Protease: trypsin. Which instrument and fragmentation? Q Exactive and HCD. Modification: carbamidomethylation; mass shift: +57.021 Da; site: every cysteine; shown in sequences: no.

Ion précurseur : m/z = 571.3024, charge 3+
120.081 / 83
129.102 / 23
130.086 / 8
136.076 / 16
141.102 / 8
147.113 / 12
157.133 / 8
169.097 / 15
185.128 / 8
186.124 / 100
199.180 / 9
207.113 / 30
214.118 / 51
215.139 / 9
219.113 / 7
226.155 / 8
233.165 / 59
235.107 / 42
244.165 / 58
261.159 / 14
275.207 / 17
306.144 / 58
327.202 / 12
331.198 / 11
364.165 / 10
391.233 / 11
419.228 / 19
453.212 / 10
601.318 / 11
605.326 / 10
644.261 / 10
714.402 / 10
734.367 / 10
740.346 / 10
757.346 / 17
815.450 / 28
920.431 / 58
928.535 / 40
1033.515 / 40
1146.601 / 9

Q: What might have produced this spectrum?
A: IFSFAIIGEESQDKK (0.99)

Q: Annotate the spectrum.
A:
120.08 Imm-F
233.17 a2
920.43 y8
306.14 int SFA
1033.52 y9
129.10 y1-H2O
419.23 int SFAI
275.21 y2
261.16 b2
147.11 y1
453.21 int FSFA
605.33 y5
734.37 y6
1146.60 y10
130.09 y1-NH3

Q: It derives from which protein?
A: Acyl-[acyl-carrier-protein]--UDP-N-acetylglucosamine O-acyltransferase (lpxA, B6EJW8), residues 62 to 76.

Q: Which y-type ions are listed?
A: y1, y2, y5, y6, y8, y9 and y10.

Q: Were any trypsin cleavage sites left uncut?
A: Cleavage did not occur after K14; the total is 1.

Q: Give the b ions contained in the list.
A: b2.